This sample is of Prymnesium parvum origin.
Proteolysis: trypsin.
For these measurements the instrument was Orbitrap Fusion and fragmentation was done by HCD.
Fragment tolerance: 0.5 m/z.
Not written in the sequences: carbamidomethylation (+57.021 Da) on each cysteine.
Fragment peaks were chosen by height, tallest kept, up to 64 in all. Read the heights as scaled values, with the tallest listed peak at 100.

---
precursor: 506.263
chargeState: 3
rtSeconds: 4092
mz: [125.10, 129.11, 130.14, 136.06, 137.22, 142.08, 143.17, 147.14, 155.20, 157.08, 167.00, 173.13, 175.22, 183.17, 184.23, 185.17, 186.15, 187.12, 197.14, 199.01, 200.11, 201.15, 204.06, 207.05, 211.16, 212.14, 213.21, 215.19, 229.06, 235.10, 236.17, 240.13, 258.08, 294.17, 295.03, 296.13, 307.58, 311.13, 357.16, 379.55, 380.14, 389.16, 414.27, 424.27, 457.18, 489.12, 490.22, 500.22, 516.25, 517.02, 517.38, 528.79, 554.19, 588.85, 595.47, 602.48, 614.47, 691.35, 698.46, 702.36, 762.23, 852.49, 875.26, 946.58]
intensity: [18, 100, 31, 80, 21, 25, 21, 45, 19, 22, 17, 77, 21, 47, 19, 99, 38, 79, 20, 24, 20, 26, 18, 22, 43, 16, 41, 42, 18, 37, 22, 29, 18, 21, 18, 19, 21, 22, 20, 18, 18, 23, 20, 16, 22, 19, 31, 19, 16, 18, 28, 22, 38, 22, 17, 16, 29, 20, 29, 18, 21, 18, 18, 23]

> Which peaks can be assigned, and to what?
y1 +K 147.14
y2 +M[+15.9949] 294.17
y3 +Y 457.18
y4 +P 554.19
y5 +H 691.35
y6 +A 762.23
y8 +AL 946.58
y10^2 +EQ 602.48
y12^2 +TV 702.36
b2 +LT 215.19
y1-18 129.11
b2-18 197.14
b3-18 296.13
a2 187.12
Y immonium 136.06

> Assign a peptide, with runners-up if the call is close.
LTVEQALAHPYM[+15.9949]K
Match confidence: confident